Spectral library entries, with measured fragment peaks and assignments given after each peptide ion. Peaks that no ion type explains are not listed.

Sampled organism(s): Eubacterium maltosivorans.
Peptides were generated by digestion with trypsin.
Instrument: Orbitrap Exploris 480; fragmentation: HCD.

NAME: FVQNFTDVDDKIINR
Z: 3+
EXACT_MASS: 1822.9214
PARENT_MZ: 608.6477
101.07 : 16 [immonium Q] / 120.08 : 100 [immonium F] /
219.15 : 68 [a2] / 402.24 : 18 [y3] /
486.77 : 16 [y8 2+] / 515.34 : 16 [y4] /
594.81 : 17 [y10 2+] / 668.35 : 24 [y11 2+] /
725.37 : 32 [y12 2+] / 780.40 : 37 [y13-H2O 2+] /
780.89 : 47 [y13-NH3 2+] / 789.40 : 27 [y13 2+] /
873.48 : 21 [y7] / 972.54 : 19 [y8] /
1087.59 : 19 [y9]
//
P(correct): 0.99

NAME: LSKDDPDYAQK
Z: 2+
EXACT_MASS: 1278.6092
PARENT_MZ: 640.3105
129.10 : 100 [y1-H2O] / 509.27 : 39 [y4] /
540.25 : 59 [y9 2+] / 583.77 : 56 [y10 2+] /
721.35 : 86 [y6] / 836.38 : 27 [y7] /
951.41 : 54 [y8]
//
P(correct): 0.99

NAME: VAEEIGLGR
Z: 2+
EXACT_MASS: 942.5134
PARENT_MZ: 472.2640
143.12 : 66 [a2] / 171.11 : 62 [b2] /
402.25 : 73 [y4] / 515.33 : 59 [y5] /
644.37 : 54 [y6] / 773.42 : 70 [y7] /
844.45 : 100 [y8]
//
P(correct): 0.99